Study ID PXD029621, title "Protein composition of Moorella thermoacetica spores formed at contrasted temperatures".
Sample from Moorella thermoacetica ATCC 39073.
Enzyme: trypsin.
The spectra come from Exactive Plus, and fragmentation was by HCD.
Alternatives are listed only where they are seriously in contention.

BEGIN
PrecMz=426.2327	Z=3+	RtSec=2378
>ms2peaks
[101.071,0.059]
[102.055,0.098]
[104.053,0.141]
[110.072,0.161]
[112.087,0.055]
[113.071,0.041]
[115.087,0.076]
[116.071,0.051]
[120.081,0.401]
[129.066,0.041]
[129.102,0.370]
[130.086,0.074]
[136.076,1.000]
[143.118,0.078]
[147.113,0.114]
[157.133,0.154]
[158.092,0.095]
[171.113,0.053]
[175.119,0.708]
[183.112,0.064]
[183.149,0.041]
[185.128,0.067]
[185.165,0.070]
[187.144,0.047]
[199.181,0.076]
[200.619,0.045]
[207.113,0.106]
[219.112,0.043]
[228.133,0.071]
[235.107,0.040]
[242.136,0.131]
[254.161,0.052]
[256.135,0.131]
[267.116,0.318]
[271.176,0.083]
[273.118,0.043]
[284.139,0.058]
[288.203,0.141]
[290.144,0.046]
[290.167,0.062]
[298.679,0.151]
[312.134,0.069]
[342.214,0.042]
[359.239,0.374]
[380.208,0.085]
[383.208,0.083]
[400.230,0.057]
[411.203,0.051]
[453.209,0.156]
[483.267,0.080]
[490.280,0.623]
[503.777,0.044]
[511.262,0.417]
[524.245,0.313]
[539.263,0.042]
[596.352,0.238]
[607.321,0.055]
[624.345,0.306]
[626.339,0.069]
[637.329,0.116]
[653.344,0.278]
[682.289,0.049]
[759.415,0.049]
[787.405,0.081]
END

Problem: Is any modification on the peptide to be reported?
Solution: No reportable modification.

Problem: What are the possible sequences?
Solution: PREQLYMAIR
Probability correct: 99%
Alternative assignments: none

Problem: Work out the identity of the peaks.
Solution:
175.12 y1
288.20 y2
359.24 y3
490.28 y4
653.34 y5
254.16 b2
511.26 b4
256.14 b4++
624.35 b5
787.41 b6
158.09 y1-NH3
271.18 y2-NH3
342.21 y3-NH3
607.32 b5-NH3
483.27 a4
596.35 a5
759.42 a6
157.13 int AI-CO
185.13 int AI
101.07 immonium Q
102.06 immonium E
104.05 immonium M
112.09 immonium R-NH3
136.08 immonium Y